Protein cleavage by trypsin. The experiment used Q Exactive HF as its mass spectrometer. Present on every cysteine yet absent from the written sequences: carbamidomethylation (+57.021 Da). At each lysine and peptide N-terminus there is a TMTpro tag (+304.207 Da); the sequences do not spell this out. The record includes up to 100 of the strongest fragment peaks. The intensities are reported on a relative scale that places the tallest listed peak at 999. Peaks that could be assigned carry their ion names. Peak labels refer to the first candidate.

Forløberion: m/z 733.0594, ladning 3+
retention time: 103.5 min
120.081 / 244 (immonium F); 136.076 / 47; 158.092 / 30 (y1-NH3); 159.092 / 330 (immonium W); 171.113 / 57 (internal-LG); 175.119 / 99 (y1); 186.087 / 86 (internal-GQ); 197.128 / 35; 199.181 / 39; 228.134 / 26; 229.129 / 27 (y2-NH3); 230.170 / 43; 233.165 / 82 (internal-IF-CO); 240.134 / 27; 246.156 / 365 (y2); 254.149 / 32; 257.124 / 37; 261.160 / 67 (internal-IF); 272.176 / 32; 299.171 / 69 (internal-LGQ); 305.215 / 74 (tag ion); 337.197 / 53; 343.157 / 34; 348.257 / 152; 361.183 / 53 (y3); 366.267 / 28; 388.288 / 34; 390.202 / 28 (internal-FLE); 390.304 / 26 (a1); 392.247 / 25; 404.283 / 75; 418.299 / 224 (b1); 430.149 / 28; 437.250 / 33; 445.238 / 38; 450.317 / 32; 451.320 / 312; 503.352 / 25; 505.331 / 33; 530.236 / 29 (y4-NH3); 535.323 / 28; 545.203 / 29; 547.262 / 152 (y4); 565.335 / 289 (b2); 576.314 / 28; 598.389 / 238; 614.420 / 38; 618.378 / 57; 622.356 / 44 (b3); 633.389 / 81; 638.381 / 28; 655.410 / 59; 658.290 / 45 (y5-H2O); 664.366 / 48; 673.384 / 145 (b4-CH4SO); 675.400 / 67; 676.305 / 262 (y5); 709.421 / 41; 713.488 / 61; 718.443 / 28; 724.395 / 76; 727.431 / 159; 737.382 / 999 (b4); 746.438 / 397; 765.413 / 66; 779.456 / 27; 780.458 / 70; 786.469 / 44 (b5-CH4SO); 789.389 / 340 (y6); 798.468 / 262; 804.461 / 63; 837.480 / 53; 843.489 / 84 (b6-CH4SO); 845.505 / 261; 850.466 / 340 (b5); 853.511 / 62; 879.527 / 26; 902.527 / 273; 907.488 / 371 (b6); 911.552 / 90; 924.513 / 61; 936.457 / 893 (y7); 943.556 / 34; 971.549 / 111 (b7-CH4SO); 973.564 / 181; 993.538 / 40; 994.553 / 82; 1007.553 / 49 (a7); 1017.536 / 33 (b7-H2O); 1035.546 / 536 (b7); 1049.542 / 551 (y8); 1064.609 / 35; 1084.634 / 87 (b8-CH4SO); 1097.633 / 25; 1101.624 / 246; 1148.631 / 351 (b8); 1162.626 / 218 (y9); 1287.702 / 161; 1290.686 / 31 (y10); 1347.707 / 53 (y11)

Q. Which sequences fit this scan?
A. LM[Oxidation]GDLGQLIFLEWDAR, very high, 99%

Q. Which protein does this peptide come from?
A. NADH dehydrogenase [ubiquinone] 1 alpha subcomplex subunit 9, mitochondrial (Ndufa9, Q5BK63), residues 96 to 111.

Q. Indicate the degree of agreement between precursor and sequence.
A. -0.5 ppm, based on a calculated m/z of 733.0597.

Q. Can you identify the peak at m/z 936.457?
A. m/z 936.457 is labelled y7, which refers to the last 7 residues (FLEWDAR), charge 1+.